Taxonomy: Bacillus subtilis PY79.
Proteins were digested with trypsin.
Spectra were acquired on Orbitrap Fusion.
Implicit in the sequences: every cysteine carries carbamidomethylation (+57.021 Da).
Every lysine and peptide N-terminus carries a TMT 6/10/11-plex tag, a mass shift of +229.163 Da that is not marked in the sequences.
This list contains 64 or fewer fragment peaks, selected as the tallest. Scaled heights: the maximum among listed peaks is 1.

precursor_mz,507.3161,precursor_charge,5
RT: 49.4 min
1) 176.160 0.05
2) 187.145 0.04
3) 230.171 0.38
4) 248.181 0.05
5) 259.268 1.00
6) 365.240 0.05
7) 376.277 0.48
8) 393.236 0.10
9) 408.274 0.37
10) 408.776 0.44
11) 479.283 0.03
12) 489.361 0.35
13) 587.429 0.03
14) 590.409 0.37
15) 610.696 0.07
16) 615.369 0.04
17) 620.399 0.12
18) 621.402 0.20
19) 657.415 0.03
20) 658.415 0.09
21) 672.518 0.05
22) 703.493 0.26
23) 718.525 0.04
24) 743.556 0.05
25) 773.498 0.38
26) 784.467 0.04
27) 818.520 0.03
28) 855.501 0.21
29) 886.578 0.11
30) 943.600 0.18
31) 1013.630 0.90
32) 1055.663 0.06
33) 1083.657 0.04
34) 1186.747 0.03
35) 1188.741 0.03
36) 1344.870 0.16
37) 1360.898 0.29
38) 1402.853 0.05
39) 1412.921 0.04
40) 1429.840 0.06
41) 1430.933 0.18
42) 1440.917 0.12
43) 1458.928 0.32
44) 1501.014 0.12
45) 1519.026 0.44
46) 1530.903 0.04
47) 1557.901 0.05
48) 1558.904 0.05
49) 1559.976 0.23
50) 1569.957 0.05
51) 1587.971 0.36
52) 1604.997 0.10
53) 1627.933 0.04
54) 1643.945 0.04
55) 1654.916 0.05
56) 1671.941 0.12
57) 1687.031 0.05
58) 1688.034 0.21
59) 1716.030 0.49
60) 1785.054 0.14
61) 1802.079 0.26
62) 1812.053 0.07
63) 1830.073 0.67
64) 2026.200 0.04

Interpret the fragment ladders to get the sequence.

The 5+ precursor ion, m/z 507.3161, has neutral mass 2531.544 Da.

y series (read from the C-terminus; start 19.018, water plus a proton):
y1 376.277: +357.259 = K(+229.16)
y2 489.361: +113.084 = L/I
y3 590.409: +101.048 = T
y4 703.493: +113.084 = L/I
From the last y ion up to MH+: 1829.06 = a gap of unknown composition

b series, N-terminal residue first, counted from a proton (1.007):
b? 773.498: +772.491 = a gap that may be K(+229.16) + W, after taking off the terminal +229.16 (this step gives no order)
b? 886.578: +113.080 = L/I
b? 943.600: +57.022 = G
b? 1458.928: +515.328 = a gap of unknown composition
b? 1587.971: +129.043 = E
b? 1716.030: +128.059 = Q
b? 1830.073: +114.043 = N

Putting the steps together: <gap 772.491>LG<gap 515.328>EQNLTLK. This is not a full sequence. Mass does not tell L from I, so L stands for either.

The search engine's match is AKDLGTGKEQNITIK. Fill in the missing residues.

772.491 Da is (+229.16)-AK(+229.16)D, whose residues add up to 772.485.
515.328 Da is TGK(+229.16), whose residues add up to 515.327.
Peptide mass: 2531.546 Da (calculated).

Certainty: confident
Peak identities: 230.17 [intact tag], 376.28 [y1], 489.36 [y2], 590.41 [y3], 610.70 [b11^3], 615.37 [int. KEQ], 703.49 [y4], 773.50 [b3], 886.58 [b4], 943.60 [b5], 1083.66 [b7-H2O], 1430.93 [a8], 1440.92 [b8-H2O], 1458.93 [b8], 1559.98 [a9], 1569.96 [b9-H2O], 1587.97 [b9], 1688.03 [a10], 1716.03 [b10], 1802.08 [a11], 1812.05 [b11-H2O], 1830.07 [b11], 2026.20 [b13-H2O]